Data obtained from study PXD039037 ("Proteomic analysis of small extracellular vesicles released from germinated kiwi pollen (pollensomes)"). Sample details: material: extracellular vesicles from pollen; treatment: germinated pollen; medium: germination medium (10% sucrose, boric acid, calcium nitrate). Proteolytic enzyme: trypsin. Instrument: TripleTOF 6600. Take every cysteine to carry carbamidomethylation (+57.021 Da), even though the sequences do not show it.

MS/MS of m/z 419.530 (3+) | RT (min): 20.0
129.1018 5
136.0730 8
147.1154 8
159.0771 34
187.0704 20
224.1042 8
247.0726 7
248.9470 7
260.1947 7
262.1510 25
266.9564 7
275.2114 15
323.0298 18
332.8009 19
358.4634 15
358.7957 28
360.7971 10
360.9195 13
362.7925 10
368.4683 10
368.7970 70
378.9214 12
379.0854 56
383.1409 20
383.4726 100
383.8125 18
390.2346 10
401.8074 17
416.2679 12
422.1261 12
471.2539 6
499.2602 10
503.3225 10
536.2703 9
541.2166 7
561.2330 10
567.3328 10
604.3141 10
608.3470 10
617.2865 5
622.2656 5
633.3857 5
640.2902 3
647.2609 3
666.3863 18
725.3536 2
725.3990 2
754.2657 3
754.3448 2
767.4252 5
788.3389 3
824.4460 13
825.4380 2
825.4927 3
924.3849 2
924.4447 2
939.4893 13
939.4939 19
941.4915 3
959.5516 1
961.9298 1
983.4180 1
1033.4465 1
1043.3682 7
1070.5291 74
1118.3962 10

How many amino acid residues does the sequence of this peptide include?
Number of residues: 11.

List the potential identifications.
DAMDGTYIDKK (0.90)

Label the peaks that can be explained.
147.1154 (y1) | 275.2114 (y2) | 390.2346 (y3) | 503.3225 (y4) | 666.3863 (y5) | 767.4252 (y6) | 824.4460 (y7) | 939.4893 (y8) | 1070.5291 (y9) | 187.0704 (b2) | 754.2657 (b7) | 129.1018 (y1-H2O) | 159.0771 (a2) | 136.0730 (Y immonium)

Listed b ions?
b2 and b7.

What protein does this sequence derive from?
40S ribosomal protein (CEY00_Acc15457, A0A2R6QMN6), residues 48 to 58.